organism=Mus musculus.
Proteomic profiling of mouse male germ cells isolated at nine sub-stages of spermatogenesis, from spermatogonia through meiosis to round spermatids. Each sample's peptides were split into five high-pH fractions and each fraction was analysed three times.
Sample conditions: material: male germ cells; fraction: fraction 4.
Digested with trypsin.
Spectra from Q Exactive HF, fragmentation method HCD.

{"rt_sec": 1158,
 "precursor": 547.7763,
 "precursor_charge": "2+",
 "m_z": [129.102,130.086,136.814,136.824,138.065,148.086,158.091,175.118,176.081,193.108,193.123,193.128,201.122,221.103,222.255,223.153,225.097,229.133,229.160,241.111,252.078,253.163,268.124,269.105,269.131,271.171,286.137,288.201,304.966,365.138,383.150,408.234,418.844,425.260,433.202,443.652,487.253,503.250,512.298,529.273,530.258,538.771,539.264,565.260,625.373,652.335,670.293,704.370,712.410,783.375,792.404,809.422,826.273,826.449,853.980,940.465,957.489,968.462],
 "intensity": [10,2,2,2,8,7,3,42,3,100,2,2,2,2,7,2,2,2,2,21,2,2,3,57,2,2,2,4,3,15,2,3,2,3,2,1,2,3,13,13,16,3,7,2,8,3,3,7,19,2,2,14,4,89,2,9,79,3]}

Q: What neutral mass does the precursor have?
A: 1093.538 Da, i.e. (m/z − 1.00728) × 2.

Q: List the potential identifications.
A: {"HMNSLSHLR": 0.99}

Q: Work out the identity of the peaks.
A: y(1)-17 158.09, y(1) 175.12, SL internal 201.12, SH internal 225.10, a(2) 241.11, b(2) 269.11, y(2) 288.20, b(3)-18 365.14, b(3) 383.15, y(3)-17 408.23, y(3) 425.26, y(4) 512.30, p-18(2+) 538.77, p-17(2+) 539.26, y(5) 625.37, b(6) 670.29, y(6) 712.41, y(7)-17 809.42, y(7) 826.45, y(8)-17 940.47, y(8) 957.49